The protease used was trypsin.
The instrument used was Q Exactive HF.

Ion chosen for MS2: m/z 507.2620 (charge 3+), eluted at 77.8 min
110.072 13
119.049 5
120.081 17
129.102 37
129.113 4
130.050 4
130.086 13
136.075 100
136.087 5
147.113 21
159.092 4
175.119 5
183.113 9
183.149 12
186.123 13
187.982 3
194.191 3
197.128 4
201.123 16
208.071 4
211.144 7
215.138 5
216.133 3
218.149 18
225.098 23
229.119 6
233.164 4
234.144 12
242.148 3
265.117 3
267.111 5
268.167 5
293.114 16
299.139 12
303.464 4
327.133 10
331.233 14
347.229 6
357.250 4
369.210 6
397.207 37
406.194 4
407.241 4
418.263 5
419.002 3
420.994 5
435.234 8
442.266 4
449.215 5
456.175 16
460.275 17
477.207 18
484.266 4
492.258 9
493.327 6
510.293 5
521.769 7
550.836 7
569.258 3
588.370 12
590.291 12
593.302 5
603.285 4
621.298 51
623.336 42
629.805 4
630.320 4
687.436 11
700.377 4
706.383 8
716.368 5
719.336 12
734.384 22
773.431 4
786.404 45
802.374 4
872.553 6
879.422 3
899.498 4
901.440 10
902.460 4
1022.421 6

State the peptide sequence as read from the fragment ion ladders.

For precursor m/z 507.2620 and charge 3+: neutral mass 1518.764 Da.

y ions in order from the C-terminus, measured from water plus a proton (19.018):
y1 147.113: +128.095 = K
y2 218.149: +71.036 = A
y3 331.233: +113.084 = L/I
y4 460.275: +129.042 = E
y5 623.336: +163.061 = Y
y6 786.404: +163.068 = Y
The whole peptide (MH+) lies 733.37 above the last y ion, matching residues not identified by this step

b ladder (N-terminus first), start = proton (1.007):
b2 225.098: +224.091 = tentatively H + S, order unknown
b4 435.234: +210.136 = tentatively L/I + P, order unknown
b5 492.258: +57.024 = G
b6 621.298: +129.040 = E
b7 734.384: +113.086 = L/I

From these steps alone: [224.091][210.136]GELYYELAK. L is written for L/I.

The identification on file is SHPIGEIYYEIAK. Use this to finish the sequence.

224.091 Da is SH, whose residues add up to 224.091.
210.136 Da is PI, whose residues add up to 210.137.
Its calculated mass is 1518.772 Da, and the precursor gives 1518.764.

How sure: strong, 90%
Annotation:
147.113 y1
218.149 y2
331.233 y3
460.275 y4
623.336 y5
786.404 y6
225.098 b2
435.234 b4
492.258 b5
621.298 b6
734.384 b7
129.102 y1-18
130.086 y1-17
201.123 y2-17
442.266 y4-18
603.285 b6-18
716.368 b7-18
407.241 a4
593.302 a6
706.383 a7
183.149 int PI-28
211.144 int PI
265.117 int YE-28
268.167 int PIG
293.114 int YE
299.139 int YY-28
327.133 int YY
397.207 int PIGE
406.194 int EIY
456.175 int YYE
510.293 int PIGEI
569.258 int EIYY
110.072 immonium H
136.075 immonium Y